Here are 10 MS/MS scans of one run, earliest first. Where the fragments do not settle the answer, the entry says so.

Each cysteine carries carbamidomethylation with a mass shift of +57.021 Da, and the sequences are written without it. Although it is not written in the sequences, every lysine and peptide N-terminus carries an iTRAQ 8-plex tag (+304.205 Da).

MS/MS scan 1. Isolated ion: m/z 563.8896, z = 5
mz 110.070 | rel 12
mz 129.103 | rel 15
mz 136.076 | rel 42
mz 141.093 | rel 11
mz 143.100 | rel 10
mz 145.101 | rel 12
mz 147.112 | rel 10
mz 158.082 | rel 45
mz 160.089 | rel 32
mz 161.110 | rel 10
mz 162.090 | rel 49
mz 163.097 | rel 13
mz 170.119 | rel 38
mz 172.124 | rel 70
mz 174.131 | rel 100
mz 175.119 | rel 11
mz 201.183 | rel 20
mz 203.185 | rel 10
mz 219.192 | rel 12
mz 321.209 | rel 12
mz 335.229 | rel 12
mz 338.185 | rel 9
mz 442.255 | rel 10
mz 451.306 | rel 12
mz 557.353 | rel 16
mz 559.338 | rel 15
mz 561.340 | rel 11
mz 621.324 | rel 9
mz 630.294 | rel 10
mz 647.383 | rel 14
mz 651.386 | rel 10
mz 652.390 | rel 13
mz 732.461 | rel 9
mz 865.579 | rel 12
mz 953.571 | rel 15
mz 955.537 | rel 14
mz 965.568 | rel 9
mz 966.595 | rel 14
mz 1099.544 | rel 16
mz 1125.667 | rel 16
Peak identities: 110.070 [immonium H]; 136.076 [immonium Y]; 621.324 [b3]; 1099.544 [b7]
Leading candidate: GVCVHQNAEYQPGSPVYSSK (60%); alternatively something unlisted (40%)

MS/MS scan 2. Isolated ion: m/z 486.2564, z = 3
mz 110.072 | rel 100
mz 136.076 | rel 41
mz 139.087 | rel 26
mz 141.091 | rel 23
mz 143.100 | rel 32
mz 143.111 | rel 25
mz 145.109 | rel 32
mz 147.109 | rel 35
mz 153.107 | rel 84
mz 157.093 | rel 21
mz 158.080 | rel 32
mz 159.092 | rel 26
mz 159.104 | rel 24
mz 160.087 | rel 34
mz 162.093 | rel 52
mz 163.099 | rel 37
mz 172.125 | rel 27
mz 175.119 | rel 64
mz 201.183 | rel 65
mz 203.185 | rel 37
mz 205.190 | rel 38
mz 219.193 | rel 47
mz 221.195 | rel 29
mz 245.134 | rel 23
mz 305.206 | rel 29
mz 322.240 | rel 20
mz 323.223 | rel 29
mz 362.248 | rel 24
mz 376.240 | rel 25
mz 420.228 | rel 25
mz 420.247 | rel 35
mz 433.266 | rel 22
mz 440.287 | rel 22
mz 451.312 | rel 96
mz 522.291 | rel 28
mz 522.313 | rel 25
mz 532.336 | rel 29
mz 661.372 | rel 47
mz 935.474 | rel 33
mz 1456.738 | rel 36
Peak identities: 175.119 [y1]; 522.313 [y4]; 935.474 [b5]
Leading candidate: RNNMDFSIR (50%); alternatively something unlisted (50%)

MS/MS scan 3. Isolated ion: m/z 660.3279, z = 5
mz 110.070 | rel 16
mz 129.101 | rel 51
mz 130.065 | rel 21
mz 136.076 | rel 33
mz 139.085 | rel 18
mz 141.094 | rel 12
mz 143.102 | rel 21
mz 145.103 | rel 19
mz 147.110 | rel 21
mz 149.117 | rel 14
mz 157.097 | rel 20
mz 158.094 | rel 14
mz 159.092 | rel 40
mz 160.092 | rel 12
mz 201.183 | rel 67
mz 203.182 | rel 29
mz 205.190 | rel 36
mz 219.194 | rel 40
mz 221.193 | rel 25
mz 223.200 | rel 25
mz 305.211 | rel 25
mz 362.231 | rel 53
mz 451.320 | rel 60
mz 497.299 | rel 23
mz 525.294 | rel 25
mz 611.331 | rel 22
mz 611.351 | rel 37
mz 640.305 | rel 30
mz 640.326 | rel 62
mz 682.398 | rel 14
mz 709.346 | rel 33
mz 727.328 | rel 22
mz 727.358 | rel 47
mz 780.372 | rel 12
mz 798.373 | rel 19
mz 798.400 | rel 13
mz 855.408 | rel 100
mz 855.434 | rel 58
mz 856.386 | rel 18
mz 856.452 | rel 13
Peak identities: 129.101 [int GV-CO]; 136.076 [immonium Y]; 157.097 [int GV]; 159.092 [immonium W]; 305.211 [tag ion]; 362.231 [b1]; 451.320 [y1]; 497.299 [a2]; 525.294 [b2]; 611.351 [y2]; 640.305 [y8-H2O++]; 640.326 [b3]; 682.398 [y3]; 709.346 [b4-H2O]; 727.358 [b4]; 780.372 [b5-H2O]; 798.400 [b5]; 855.408 [b6]; 856.452 [y9-H2O++]
Leading candidate: GYDSAGVGVDGGNDKDWEANACK (90%)
Chemical formula: C119[13C]21H217N38[15N]3O48S | Share of listed intensity explained: 57% | Order taken from the database: V7-N20

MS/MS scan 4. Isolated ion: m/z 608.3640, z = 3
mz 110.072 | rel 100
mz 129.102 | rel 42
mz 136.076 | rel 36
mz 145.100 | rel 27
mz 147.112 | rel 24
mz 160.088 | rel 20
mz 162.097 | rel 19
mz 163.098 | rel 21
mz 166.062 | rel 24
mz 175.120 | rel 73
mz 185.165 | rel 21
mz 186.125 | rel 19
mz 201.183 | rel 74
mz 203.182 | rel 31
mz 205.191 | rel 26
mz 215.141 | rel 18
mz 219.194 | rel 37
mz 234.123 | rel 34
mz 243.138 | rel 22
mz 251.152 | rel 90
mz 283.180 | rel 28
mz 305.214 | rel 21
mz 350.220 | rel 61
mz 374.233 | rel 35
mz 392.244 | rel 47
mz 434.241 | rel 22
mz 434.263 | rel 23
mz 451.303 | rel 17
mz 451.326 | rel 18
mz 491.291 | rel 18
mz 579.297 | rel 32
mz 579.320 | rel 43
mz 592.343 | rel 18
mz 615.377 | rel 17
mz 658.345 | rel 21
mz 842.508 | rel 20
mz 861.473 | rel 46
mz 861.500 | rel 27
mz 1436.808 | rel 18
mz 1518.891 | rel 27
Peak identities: 175.120 [y1]; 305.214 [tag ion]; 434.263 [b1]; 491.291 [b3++]; 615.377 [y5]; 842.508 [y7]; 1436.808 [b7]
Leading candidate: EKDQVVEVLR (90%)
Chemical formula: C66[13C]14H139N21[15N]2O24 | Share of listed intensity explained: 14% | Order taken from the database: K2-D3, Q4-V5, V6-E7, V8-L9

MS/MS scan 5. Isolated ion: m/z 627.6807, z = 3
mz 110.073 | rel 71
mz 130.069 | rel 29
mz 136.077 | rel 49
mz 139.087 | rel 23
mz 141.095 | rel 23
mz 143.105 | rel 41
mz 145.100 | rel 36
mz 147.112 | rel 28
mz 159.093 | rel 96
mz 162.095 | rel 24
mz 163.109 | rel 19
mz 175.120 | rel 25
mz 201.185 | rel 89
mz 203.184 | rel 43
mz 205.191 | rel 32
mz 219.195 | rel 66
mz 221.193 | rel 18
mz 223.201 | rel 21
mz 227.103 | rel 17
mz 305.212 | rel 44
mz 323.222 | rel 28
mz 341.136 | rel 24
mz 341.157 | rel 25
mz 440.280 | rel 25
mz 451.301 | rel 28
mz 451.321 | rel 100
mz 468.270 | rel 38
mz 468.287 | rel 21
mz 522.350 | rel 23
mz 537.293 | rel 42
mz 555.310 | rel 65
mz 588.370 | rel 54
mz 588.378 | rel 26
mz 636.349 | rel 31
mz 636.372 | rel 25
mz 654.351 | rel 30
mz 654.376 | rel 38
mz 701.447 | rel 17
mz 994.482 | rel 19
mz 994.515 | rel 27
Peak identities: 110.073 [immonium H]; 136.077 [immonium Y]; 159.093 [immonium W]; 227.103 [int PE]; 305.212 [tag ion]; 440.280 [a1]; 451.321 [y1]; 468.270 [b1]; 537.293 [b2-H2O]; 555.310 [b2]; 588.378 [y2]; 636.372 [b3-H2O]; 654.376 [b3]; 994.515 [b6]
Leading candidate: YSVPENWLHK (90%)
Chemical formula: C74[13C]14H133N21[15N]2O22 | Share of listed intensity explained: 45% | Order taken from the database: P4-N6, W7-L8

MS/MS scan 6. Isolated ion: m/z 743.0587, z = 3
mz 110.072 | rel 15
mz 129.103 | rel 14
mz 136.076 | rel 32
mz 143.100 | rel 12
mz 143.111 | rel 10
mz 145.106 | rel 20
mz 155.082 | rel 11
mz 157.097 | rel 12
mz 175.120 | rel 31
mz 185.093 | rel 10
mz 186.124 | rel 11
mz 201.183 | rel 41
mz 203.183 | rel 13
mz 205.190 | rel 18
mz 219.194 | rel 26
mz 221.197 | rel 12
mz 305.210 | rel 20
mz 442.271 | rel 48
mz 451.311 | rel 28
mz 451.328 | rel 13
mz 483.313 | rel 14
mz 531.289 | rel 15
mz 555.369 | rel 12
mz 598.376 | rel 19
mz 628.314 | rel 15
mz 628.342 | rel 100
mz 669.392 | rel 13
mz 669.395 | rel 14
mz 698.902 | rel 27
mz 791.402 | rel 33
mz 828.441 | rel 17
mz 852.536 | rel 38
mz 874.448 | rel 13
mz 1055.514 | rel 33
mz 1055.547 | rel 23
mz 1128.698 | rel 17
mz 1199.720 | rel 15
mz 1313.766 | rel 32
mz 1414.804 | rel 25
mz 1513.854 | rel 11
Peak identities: 110.072 [immonium H]; 305.210 [tag ion]; 442.271 [b1]; 451.311 [y1]; 598.376 [y2]; 628.342 [y8++]; 669.395 [b3]; 828.441 [y4]; 1055.514 [b7-H2O]
Leading candidate: HINMDGTINVDDFK (90%)
Chemical formula: C83[13C]14H155N25[15N]2O30S | Share of listed intensity explained: 33% | Order taken from the database: I2-N3, M4-G6, T7-V10

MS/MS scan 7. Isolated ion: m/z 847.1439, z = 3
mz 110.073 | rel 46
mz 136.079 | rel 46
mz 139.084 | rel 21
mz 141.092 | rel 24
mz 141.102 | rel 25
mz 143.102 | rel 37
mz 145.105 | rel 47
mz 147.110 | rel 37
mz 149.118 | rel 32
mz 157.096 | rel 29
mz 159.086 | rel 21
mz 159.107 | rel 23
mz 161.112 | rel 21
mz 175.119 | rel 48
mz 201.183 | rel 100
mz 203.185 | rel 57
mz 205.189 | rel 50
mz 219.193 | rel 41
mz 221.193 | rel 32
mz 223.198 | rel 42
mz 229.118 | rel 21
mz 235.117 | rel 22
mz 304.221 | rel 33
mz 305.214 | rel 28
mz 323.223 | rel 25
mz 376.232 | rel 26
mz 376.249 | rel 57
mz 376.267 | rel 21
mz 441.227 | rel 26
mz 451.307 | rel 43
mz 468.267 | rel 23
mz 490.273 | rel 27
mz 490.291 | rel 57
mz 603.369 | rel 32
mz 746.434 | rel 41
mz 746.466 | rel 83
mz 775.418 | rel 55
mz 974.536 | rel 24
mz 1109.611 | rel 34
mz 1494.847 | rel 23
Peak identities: 175.119 [y1]; 305.214 [tag ion]; 376.249 [b1]; 490.291 [b2]; 603.369 [b3]; 746.466 [y6]; 775.418 [b5]; 974.536 [b7]; 1494.847 [y10]
Leading candidate: ANIGDAQAMGQKPITFLR (90%)
Chemical formula: C98[13C]14H187N31[15N]2O31S | Share of listed intensity explained: 27% | Order taken from the database: G4-D5, A6-Q7, M9-K12, P13-L17

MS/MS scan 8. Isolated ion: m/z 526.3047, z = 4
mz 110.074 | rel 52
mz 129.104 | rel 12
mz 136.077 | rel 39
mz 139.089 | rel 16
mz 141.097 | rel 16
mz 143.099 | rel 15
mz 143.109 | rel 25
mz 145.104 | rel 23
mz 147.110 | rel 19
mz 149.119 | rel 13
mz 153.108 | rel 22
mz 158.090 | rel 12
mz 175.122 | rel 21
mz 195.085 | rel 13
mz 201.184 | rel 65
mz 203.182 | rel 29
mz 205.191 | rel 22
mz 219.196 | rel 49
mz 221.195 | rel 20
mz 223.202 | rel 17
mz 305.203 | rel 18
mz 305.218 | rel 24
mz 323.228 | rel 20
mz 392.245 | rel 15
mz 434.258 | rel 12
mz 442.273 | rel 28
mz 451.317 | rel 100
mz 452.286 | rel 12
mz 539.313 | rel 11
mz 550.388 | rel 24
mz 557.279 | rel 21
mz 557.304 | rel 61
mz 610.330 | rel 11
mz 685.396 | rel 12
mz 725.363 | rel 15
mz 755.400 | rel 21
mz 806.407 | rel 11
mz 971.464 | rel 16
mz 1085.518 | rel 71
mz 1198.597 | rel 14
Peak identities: 110.074 [immonium H]; 442.273 [b1]; 451.317 [y1]; 550.388 [y2]; 557.304 [b2]; 755.400 [b4]; 971.464 [b6]; 1085.518 [b7]; 1198.597 [b8]
Leading candidate: HDPTSENILQLVK (99%)
Chemical formula: C79[13C]14H156N24[15N]2O28 | Share of listed intensity explained: 38% | Order taken from the database: P3-T4, S5-E6, L9-L11

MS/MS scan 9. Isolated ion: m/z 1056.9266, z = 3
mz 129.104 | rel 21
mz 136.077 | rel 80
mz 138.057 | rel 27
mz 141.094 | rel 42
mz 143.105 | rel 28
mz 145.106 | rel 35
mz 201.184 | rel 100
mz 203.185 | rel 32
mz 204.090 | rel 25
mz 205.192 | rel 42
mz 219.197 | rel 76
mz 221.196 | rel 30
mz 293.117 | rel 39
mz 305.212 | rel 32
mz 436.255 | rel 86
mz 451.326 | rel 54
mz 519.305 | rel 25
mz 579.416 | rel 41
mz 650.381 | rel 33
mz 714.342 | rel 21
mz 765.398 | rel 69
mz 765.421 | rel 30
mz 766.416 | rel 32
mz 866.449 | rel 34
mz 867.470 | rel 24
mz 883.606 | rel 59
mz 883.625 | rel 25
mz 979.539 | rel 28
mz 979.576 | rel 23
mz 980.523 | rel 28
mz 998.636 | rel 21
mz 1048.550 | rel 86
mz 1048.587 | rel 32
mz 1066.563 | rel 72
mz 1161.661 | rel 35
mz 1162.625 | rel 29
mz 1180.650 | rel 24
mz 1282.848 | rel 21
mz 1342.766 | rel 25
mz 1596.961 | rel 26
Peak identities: 136.077 [immonium Y]; 305.212 [tag ion]; 436.255 [b1]; 451.326 [y1]; 650.381 [b3]; 765.421 [b4]; 866.449 [b5]; 883.625 [y2]; 979.539 [b6]; 998.636 [y3]; 1048.550 [b7-H2O]; 1066.563 [b7]; 1161.661 [b8-H2O]; 1596.961 [y9]
Leading candidate: MTLDTLSIYETPSMGLLDKK (99%)
Chemical formula: C120[13C]21H238N31[15N]3O42S2 | Share of listed intensity explained: 40% | Order taken from the database: T2-L3, I8-T11, P12-L17

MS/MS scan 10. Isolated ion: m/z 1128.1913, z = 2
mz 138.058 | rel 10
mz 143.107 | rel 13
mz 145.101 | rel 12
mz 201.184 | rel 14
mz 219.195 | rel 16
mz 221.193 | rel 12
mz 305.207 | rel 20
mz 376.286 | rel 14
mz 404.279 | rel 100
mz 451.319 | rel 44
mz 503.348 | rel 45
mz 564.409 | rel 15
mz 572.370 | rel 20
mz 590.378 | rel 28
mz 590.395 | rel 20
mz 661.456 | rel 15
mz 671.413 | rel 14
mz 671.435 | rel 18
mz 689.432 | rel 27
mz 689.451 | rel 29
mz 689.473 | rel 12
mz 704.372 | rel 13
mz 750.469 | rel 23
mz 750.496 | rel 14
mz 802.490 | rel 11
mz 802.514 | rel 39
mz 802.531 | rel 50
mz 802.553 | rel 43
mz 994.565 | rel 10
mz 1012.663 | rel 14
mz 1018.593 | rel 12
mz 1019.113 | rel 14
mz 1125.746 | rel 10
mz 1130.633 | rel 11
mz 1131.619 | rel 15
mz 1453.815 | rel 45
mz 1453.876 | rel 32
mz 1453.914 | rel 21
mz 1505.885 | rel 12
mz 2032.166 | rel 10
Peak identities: 376.286 [a1]; 404.279 [b1]; 451.319 [y1]; 503.348 [b2]; 564.409 [y2]; 572.370 [b3-H2O]; 590.378 [b3]; 661.456 [a4]; 671.435 [b4-H2O]; 689.451 [b4]; 704.372 [int PILHQD]; 750.469 [y3]; 802.531 [b5]; 1012.663 [b7]; 1125.746 [b8]; 1130.633 [y6]; 1453.876 [y9]; 1505.885 [b11]
Leading candidate: VVSVLPILHQDWLK (99%)
Chemical formula: C93[13C]14H175N25[15N]2O25 | Share of listed intensity explained: 55% | Order taken from the database: P6-I7, H9-D11

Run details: Biological source: Felis catus. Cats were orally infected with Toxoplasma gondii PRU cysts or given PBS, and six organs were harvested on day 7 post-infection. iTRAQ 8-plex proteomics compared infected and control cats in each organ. Recorded for this sample: time: 7 days post-infection. Digestion of the proteins employed trypsin. Spectra from TripleTOF 5600.